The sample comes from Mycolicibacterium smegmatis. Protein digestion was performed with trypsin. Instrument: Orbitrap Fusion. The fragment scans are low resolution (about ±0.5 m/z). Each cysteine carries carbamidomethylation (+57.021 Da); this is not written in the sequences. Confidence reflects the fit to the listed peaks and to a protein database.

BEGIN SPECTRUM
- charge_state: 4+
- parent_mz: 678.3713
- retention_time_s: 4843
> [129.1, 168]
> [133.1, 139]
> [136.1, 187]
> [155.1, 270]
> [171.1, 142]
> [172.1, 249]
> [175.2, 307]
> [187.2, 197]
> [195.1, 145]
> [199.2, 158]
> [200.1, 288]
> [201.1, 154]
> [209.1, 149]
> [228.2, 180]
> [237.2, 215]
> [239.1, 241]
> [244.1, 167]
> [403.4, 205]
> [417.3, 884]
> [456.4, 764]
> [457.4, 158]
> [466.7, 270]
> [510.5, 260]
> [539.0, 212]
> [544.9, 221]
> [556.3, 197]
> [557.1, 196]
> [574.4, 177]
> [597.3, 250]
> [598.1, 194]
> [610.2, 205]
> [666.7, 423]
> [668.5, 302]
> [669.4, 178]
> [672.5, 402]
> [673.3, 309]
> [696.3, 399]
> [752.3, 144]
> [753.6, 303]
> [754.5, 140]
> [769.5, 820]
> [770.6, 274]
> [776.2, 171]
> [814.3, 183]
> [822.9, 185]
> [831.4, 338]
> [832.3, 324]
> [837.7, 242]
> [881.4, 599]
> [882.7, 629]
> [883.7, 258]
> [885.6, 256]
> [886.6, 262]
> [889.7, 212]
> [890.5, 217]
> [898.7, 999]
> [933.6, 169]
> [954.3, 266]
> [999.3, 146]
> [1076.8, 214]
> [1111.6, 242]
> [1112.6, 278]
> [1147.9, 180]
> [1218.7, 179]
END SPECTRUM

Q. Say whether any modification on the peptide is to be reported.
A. No, none to report.

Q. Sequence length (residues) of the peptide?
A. 27 amino acid residues.

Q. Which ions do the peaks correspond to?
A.
175.2 → y1
456.4 → y4
668.5 → y6
769.5 → y7
882.7 → y8
510.5 → y9 2+
1076.8 → y10
539.0 → y10 2+
1147.9 → y11
574.4 → y11 2+
1218.7 → y12
666.7 → y13 2+
753.6 → y15 2+
831.4 → y17 2+
881.4 → y18 2+
999.3 → y20 2+
776.2 → y23 3+
814.3 → y24 3+
200.1 → b2
597.3 → b6-H2O
696.3 → b7-H2O
172.1 → a2
457.4 → y4 13C
770.6 → y7 13C
883.7 → y8 13C

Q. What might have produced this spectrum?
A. QAADNDVHVVGVSSLAAGHLTLVPALR
Probability: 99%

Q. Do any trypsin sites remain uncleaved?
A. Zero.

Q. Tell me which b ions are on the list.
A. b2.